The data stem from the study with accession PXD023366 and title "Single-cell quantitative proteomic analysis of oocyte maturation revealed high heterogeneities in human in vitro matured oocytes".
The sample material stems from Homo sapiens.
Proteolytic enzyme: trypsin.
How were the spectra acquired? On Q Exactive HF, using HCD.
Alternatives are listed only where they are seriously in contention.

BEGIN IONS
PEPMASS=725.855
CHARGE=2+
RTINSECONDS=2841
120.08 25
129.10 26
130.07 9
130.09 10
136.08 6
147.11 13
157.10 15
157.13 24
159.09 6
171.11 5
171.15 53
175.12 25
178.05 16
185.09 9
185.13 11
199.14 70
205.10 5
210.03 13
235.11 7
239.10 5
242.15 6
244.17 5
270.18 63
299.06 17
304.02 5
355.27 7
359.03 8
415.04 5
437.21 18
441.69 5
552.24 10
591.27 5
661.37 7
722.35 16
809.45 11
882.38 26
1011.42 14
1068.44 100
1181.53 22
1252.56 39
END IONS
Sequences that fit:
- VVAIGEC(+57.02)GLDFDR (near certain, 99%)
Bond coverage: 9 of 12
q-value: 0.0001
Order not fixed by the main ion series: G8-L9, F11-D12
Explained peaks: Imm-F (120.08), internal AI-CO (157.13), internal VA (171.11), a2 (171.15), y1 (175.12), internal AI (185.13), b2 (199.14), internal AIG (242.15), b3 (270.18), y3 (437.21), y7++ (441.69), y4 (552.24), y10++ (591.27), y6 (722.35), y7 (882.38), y8 (1011.42), y9 (1068.44), y10 (1181.53), y11 (1252.56)